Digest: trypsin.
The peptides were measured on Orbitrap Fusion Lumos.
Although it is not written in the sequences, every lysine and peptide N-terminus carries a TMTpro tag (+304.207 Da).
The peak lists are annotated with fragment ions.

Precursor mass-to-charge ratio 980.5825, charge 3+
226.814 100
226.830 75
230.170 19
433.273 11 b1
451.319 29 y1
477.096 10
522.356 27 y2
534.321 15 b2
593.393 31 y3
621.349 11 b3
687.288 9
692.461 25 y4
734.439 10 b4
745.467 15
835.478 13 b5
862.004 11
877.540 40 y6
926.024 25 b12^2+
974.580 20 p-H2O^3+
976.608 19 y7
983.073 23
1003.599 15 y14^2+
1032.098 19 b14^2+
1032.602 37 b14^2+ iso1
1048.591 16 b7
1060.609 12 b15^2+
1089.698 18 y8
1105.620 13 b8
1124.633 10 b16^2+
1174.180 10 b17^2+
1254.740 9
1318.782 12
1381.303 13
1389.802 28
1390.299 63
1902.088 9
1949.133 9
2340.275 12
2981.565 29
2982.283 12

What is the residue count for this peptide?
The peptide is 20 residues long.

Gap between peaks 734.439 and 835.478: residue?
The match is threonine (T): gap 101.039, residue mass 101.048.

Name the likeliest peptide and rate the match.
QTSLTVNGPSKELVGQVAAK (very strong)

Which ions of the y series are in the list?
y1, y2, y3, y4, y6, y7, y8 and y14.